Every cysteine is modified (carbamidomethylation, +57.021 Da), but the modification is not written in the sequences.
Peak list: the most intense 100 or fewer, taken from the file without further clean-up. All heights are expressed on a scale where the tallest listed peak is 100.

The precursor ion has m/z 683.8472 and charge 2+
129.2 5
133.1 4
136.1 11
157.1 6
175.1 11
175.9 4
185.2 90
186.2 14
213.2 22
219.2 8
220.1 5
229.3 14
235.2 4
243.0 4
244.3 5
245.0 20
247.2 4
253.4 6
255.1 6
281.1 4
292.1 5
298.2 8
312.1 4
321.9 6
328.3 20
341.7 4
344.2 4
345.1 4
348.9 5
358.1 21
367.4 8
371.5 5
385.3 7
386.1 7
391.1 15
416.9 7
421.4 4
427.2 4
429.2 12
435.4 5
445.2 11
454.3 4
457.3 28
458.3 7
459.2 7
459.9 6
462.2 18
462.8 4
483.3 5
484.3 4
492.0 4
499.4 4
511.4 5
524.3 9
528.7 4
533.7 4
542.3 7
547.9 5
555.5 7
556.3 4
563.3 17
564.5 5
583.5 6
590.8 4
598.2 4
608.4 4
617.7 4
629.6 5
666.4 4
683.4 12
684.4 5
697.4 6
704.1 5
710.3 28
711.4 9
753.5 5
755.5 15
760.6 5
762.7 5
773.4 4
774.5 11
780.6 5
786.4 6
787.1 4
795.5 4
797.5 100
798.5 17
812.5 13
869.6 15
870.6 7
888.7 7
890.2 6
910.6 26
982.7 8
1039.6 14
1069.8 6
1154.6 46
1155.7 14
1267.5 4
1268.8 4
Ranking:
1. VIDEISFTATDR (99%)
Formula: C59H95N15O22 | Monoisotopic mass: 1365.6776 Da | Error: +1.6 ppm | Explained intensity: 49% | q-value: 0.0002 | Protein: ATP-dependent protease ATPase subunit HslU (hslU, A9W0F3) | Organism: Methylorubrum extorquens | Precursor neutral mass: 1365.680 Da | Residues the ladder does not order: V1-I2, T10-D11
Assignments:
m/z 175.1: y(1)+ +R
m/z 391.1: y(3)+ +TD
m/z 462.2: y(4)+ +A
m/z 563.3: y(5)+ +T
m/z 710.3: y(6)+ +F
m/z 797.5: y(7)+ +S
m/z 910.6: y(8)+ +I
m/z 1039.6: y(9)+ +E
m/z 1154.6: y(10)+ +D
m/z 213.2: b(2)+ +VI
m/z 328.3: b(3)+ +D
m/z 457.3: b(4)+ +E
m/z 786.4: b(7)-H2O+
m/z 185.2: a(2)+
m/z 542.3: a(5)+
m/z 458.3: b(4)+ isotope
m/z 711.4: y(6)+ isotope
m/z 798.5: y(7)+ isotope
m/z 1155.7: y(10)+ isotope

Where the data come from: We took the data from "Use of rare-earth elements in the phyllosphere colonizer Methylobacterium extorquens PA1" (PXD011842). Sampled organism(s): Methylorubrum extorquens PA1. Experimental condition: strain: PA1; material: bacterial cells. The protease here was trypsin. Instrument: Orbitrap Fusion, HCD. Low-resolution MS/MS; allow 0.5 m/z on fragment masses.